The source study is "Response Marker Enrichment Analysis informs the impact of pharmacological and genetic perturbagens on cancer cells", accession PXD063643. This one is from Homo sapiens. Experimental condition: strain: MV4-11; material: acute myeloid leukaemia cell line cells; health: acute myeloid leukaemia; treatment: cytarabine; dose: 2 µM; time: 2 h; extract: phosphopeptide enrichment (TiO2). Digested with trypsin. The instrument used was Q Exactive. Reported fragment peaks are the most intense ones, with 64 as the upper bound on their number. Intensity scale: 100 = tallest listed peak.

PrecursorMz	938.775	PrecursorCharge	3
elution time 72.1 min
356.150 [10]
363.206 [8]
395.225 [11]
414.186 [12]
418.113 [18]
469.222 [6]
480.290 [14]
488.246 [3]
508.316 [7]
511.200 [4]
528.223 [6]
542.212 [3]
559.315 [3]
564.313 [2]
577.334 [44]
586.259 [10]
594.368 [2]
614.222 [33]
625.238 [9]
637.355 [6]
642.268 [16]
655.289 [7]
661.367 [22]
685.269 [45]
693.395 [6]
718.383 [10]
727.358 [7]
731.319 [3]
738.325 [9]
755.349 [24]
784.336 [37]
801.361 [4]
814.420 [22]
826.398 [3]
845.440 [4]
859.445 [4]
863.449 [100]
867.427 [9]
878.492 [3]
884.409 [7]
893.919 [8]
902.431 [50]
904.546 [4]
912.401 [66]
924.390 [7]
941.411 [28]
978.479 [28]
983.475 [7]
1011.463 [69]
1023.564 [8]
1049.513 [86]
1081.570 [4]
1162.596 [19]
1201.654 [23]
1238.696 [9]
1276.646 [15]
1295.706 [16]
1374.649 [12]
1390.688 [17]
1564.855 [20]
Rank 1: (ac)-AHS(ph)PVAVQVPGMQNNIADPEELFTK - confident, 99%
Theoretical neutral mass: 2813.3095 Da; Intensity explained: 64%; Backbone bonds with an ion: 15 of 24; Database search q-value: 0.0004; Species: Homo sapiens; Measured neutral mass: 2813.303 Da
Peaks accounted for:
  863.449 y7
  1049.513 y9
  1011.463 b9
  912.401 b8
  902.431 y16 2+
  685.269 b6
  784.336 b7
  614.222 b5
  978.479 y8
  814.420 b8-H3PO4
  1162.596 y10
  418.113 b3
  1390.688 y12
  642.268 int(PGMQNN)
  1276.646 y11
  395.225 y3
  893.919 y16-NH3 2+
  983.475 a9
  508.316 y4
  637.355 y5
  528.223 int(PGMQN)
  845.440 y7-H2O